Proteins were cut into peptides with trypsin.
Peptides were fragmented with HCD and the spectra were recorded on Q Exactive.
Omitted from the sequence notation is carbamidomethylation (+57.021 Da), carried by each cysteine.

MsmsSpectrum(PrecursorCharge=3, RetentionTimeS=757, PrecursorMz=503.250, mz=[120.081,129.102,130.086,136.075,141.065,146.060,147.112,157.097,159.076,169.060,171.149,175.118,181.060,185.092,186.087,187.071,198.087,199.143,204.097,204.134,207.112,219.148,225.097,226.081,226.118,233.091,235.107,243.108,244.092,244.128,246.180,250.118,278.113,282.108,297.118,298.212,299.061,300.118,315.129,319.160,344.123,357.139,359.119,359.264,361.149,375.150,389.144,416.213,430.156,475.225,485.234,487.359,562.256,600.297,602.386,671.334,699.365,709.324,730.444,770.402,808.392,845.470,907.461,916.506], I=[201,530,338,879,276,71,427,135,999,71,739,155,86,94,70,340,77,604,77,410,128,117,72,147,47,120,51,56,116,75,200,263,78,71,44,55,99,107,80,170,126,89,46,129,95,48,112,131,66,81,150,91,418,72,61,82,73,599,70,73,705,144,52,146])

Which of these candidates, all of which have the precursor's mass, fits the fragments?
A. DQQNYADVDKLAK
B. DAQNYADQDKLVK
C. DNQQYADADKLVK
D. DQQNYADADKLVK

Candidate B. Matches (b and y ions) = 2 for A, 10 for B, 5 for C and 6 for D.

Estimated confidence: 99%
Marked peaks:
mz,ion
147.112,y(1)
246.180,y(2)
359.264,y(3)
487.359,y(4)
602.386,y(5)
730.444,y(6)
845.470,y(7)
916.506,y(8)
187.071,b(2)
315.129,b(3)
129.102,y(1)-H2O
130.086,y(1)-NH3
169.060,b(2)-H2O
297.118,b(3)-H2O
159.076,a(2)
359.119,int. DQD
430.156,int. ADQD
136.075,Imm-Y